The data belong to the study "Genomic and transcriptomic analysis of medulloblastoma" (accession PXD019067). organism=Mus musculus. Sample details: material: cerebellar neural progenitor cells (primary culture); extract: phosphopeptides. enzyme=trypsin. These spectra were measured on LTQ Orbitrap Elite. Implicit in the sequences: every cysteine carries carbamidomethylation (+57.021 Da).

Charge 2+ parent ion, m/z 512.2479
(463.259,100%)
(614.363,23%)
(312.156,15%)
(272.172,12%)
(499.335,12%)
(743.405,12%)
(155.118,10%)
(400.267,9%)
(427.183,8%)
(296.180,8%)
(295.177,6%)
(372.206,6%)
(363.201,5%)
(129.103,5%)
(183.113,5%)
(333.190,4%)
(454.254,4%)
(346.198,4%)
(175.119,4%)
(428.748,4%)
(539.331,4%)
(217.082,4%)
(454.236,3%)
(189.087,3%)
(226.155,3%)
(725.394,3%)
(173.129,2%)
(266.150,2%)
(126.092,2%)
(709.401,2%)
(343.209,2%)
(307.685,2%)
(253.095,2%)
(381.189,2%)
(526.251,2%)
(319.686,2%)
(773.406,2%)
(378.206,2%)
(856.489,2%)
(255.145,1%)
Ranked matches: {"S(+79.97)LEDVKPR": "high"}
Modified residues: phosphorylation on S1
Elemental formula: C40H71N12O17P
Matched intensity: 76%
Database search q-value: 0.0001
Precursor neutral mass: 1022.481 Da
Annotation:
* 175.119 = y_1
* 183.113 = b_2-H3PO4
* 226.155 = int(KP)
* 253.095 = a_2
* 255.145 = y_2-NH3
* 272.172 = y_2
* 307.685 = y_5 2+
* 312.156 = b_3-H3PO4
* 363.201 = y_6-H2O 2+
* 372.206 = y_6 2+
* 400.267 = y_3
* 427.183 = b_4-H3PO4
* 428.748 = y_7 2+
* 463.259 = precursor-H3PO4 2+
* 499.335 = y_4
* 526.251 = b_5-H3PO4
* 614.363 = y_5
* 725.394 = y_6-H2O
* 743.405 = y_6
* 856.489 = y_7